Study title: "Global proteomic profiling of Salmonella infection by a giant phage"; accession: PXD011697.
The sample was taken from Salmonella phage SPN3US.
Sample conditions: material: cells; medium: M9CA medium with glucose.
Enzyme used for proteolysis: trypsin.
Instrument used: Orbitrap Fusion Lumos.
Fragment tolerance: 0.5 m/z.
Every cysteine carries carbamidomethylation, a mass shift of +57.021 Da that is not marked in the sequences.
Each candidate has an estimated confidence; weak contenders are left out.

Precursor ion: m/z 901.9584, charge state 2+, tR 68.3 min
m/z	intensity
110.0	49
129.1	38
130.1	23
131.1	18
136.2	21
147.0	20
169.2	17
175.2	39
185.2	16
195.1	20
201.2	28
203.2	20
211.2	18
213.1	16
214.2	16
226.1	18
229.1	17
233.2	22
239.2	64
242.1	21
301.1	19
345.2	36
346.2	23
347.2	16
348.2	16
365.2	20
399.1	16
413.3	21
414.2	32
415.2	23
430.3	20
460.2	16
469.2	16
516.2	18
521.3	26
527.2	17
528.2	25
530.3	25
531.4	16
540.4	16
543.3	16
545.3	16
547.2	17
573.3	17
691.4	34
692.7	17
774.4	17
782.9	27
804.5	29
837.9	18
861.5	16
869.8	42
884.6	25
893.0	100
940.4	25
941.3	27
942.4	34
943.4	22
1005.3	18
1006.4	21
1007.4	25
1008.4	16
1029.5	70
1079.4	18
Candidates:
1. LQDGNVM[+15.9949]PQLGLGVW[+31.9898]K	strong
Chemical formula: C79H127N21O25S
Calculated mass: 1801.9033 Da
Explained intensity: 27%
Bonds covered: 8 of 15
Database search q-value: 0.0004
Neutral mass: 1801.902 Da
Assignments: 893.0 -> prec-H2O^2 | 1029.5 -> y9 | 129.1 -> y1-H2O | 691.4 -> y6 | 414.2 -> b4 | 804.5 -> y7 | 521.3 -> y4 | 528.2 -> b5 | 242.1 -> b2 | 365.2 -> y2 | 774.4 -> b7 | 214.2 -> a2